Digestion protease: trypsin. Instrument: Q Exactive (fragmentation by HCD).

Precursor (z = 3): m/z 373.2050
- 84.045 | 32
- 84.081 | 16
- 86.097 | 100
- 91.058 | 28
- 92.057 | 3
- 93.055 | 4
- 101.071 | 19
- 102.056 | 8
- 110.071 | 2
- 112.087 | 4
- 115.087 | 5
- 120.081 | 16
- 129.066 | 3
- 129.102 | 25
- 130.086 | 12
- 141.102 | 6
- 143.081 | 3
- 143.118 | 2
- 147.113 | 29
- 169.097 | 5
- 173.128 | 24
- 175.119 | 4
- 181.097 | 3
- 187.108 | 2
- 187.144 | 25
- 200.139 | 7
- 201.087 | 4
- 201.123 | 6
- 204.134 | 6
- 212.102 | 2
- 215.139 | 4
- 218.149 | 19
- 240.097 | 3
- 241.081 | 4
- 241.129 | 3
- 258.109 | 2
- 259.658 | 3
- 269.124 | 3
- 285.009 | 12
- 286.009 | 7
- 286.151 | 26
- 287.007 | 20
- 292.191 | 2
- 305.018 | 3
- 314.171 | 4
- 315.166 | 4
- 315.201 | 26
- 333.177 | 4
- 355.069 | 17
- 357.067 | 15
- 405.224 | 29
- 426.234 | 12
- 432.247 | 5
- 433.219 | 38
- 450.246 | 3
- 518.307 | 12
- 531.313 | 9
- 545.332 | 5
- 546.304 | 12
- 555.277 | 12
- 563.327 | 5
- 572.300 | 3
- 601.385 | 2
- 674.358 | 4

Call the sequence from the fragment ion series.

Given a precursor m/z of 373.2050 and a charge of 3+, the neutral mass equals 1116.593 Da.

From a start of water plus a proton (19.018), the y ions read from the C-terminal end:
y1 147.113: +128.095 = K
y2 218.149: +71.036 = A
y3 315.201: +97.052 = P
y5 572.300: +257.099 = a mass that would fit A + W, or E + Q
Difference between MH+ and the last y ion: 545.30 = an open gap

In the b series, reading runs from the N-terminus and begins at a proton (1.007):
b2 286.151: +285.144 = a mass that would fit E + R, or V + W
b3 433.219: +147.068 = F
b4 546.304: +113.085 = L/I
b5 674.358: +128.054 = Q

Between the cleavages of b 674.358 and y 315.201, by the precursor mass: 129.05 = E

These steps get as far as [285.144]FLQEPAK, leaving the gaps open. Read L as L or I.

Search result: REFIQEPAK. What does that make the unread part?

The gap of 285.144 is RE, calculated 285.144.
Peptide mass: 1116.593 Da (calculated).

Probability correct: 99%
Assigned peaks: imm(L/I) (86.097) | b(3) (433.219) | imm(E-H2O) (84.045) | y(1) (147.113) | a(3) (405.224) | b(2) (286.151) | y(3) (315.201) | y(1)-H2O (129.102) | y(2) (218.149) | imm(Q) (101.071) | imm(K-NH3) (84.081) | imm(F) (120.081) | y(1)-NH3 (130.086) | a(4) (518.307) | y(4)-H2O (426.234) | b(4) (546.304) | y(5)-NH3 (555.277) | imm(E) (102.056) | y(2)-H2O (200.139) | int(PA-CO) (141.102) | y(2)-NH3 (201.123) | int(PA) (169.097) | imm(R-NH3) (112.087) | b(5) (674.358) | y(5) (572.300) | int(QE-H2O) (240.097) | b(2)-NH3 (269.124) | int(QE) (258.109)